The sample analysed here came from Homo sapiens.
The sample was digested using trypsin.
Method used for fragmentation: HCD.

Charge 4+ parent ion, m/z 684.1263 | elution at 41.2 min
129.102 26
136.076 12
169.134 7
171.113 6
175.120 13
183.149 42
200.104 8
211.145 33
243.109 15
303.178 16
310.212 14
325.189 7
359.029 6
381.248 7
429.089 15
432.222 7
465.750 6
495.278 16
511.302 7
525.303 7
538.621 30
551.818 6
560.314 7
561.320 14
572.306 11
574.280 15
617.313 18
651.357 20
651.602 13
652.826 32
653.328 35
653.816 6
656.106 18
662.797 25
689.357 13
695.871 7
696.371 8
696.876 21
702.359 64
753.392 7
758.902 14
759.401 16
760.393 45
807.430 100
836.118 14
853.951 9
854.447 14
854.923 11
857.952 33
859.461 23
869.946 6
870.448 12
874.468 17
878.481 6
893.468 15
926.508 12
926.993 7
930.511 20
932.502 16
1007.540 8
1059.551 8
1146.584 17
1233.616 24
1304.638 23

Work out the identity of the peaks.
- y(1) +R, 175.120
- y(3) +GA, 303.178
- y(4) +E, 432.222
- y(5) +K, 560.314
- y(6) +E, 689.357
- y(7) +A, 760.393
- y(8) +V, 859.461
- y(9) +A, 930.511
- y(9)^2, 465.750
- y(10) +E, 1059.551
- y(11) +S, 1146.584
- y(12) +S, 1233.616
- y(12)^2, 617.313
- y(13) +A, 1304.638
- y(13)^2, 652.826
- y(14)^2 +V, 702.359
- y(15)^2 +I, 758.902
- y(16)^2 +P, 807.430
- y(16)^3, 538.621
- y(17)^2 +T, 857.952
- y(17)^3, 572.306
- y(18)^2 +A, 893.468
- b(2) +LP, 211.145
- b(5) +EGK, 525.303
- b(11)-H2O^2, 551.818
- a(2), 183.149
- int VA, 171.113
- int PIV, 310.212
- int PVQ, 325.189
- int PIVA, 381.248
- y(13)^2 iso1, 653.328
- y(15)^2 iso1, 759.401

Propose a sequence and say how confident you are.
LPEGKPVQVATPIVASSEAVAEKEGAR
Confidence: firm

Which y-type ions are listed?
y1, y3, y4, y5, y6, y7, y8, y9, y10, y11, y12, y13, y14, y15, y16, y17 and y18.

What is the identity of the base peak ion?
The peak at m/z 807.430 comes from y(16)^2, that is, the last 16 residues (PIVASSEAVAEKEGAR), charge 2+.